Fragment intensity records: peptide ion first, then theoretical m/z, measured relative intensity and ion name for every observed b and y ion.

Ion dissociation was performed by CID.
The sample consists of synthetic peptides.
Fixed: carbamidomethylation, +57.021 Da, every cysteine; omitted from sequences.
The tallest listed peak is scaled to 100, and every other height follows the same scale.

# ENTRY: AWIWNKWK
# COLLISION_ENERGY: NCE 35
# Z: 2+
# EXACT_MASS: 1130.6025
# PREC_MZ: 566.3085
质荷比  相对强度  归属
761.409  100  y5
874.493  90  y6
258.124  74  b2
437.750  35  y6(2+)
557.287  20  b4
530.790  17  y7(2+)
333.192  16  y2
985.504  15  b7
575.330  14  y4
371.208  11  b3
461.287  5  y3
799.425  4  b6
671.330  3  b5
288.169  2  y4(2+)
381.208  1  y5(2+)
493.256  1  b7(2+)
400.216  1  b6(2+)
1060.573  1  y7
$$$$

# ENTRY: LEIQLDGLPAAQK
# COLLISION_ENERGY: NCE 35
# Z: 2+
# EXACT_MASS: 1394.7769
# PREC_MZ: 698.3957
质荷比  相对强度  归属
514.298  100  y5
882.493  65  b8
799.431  51  y8
577.332  41  y11(2+)
912.515  36  y9
684.404  33  y7
1040.573  21  y10
597.361  20  b5
484.277  12  b4
712.388  12  b6
243.134  11  b2
1153.658  9  y11
356.218  8  b3
1121.620  7  b11
1249.679  7  b12
769.409  7  b7
627.382  6  y6
1050.583  6  b10
346.208  5  y3
520.790  2  y10(2+)
275.171  2  y2
641.854  2  y12(2+)
979.546  2  b9
417.246  2  y4
456.761  1  y9(2+)
1282.700  1  y12
314.195  1  y6(2+)
$$$$

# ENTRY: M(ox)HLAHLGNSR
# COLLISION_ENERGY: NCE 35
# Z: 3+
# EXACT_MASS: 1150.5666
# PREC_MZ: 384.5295
质荷比  相对强度  归属
433.215  100  y4
434.243  94  y8(2+)
303.644  64  b5(2+)
546.299  55  y5
606.282  37  b5
273.653  31  y5(2+)
342.183  27  y6(2+)
502.773  25  y9(2+)
377.701  19  y7(2+)
360.187  19  b6(2+)
285.102  16  b2
376.194  12  y3
398.186  9  b3
469.223  9  b4
262.151  3  y2
754.395  2  y7
445.719  2  b8(2+)
683.358  2  y6
489.235  1  b9(2+)
175.119  1  y1
388.697  1  b7(2+)
235.115  1  b4(2+)
143.054  1  b2(2+)
867.480  1  y8
719.366  1  b6
188.601  1  y3(2+)
776.387  1  b7
131.579  1  y2(2+)
$$$$

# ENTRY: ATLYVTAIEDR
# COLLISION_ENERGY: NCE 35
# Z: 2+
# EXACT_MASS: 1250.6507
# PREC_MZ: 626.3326
质荷比  相对强度  归属
704.357  100  y6
803.426  64  y7
532.273  50  y4
603.310  49  y5
966.489  42  y8
548.308  33  b5
419.188  32  y3
540.290  30  y9(2+)
720.393  17  b7
449.239  16  b4
833.477  15  b8
649.356  12  b6
1079.573  11  y9
290.146  9  y2
962.519  7  b9
286.176  4  b3
590.814  3  y10(2+)
1077.546  2  b10
402.217  1  y7(2+)
483.748  1  y8(2+)
175.119  1  y1
352.682  1  y6(2+)
1180.621  1  y10
$$$$

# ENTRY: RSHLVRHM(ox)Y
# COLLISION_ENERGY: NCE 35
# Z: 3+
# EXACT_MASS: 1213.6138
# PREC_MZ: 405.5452
质荷比  相对强度  归属
311.642  100  y4(2+)
329.117  38  y2
443.760  13  b7(2+)
297.180  12  b5(2+)
494.283  12  b4
381.199  11  b3
466.175  9  y3
361.176  8  y5(2+)
375.230  5  b6(2+)
182.081  4  y1
486.248  3  y7(2+)
622.277  2  y4
233.591  2  y3(2+)
417.718  2  y6(2+)
244.140  2  b2
721.345  2  y5
191.103  1  b3(2+)
749.453  1  b6
593.352  1  b5
$$$$

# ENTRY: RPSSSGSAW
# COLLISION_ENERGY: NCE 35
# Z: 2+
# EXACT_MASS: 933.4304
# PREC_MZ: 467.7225
质荷比  相对强度  归属
730.348  100  b8
205.097  44  y1
659.311  16  b7
276.134  11  y2
365.678  9  b8(2+)
254.161  6  b2
428.225  4  b4
681.284  3  y7
572.279  3  b6
507.220  3  y5
515.257  2  b5
420.188  1  y4
258.132  1  b5(2+)
363.166  1  y3
341.193  1  b3
594.252  1  y6
330.159  1  b7(2+)
778.337  1  y8
$$$$

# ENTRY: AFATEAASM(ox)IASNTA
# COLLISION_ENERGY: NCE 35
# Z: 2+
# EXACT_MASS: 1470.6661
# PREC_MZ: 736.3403
质荷比  相对强度  归属
1080.503  100  b11
576.299  98  y6
662.314  95  b7
810.366  86  y8
1009.466  64  b10
1081.483  62  y11
952.440  44  y10
591.277  43  b6
896.382  39  b9
881.403  30  y9
463.215  30  y5
392.178  24  y4
723.334  23  y7
520.240  21  b5
1167.535  18  b12
1281.578  15  b13
391.198  11  b4
749.346  11  b8
1182.531  10  y12
290.150  6  b3
1253.568  4  y13
305.146  4  y3
219.113  2  b2
1382.626  1  b14
$$$$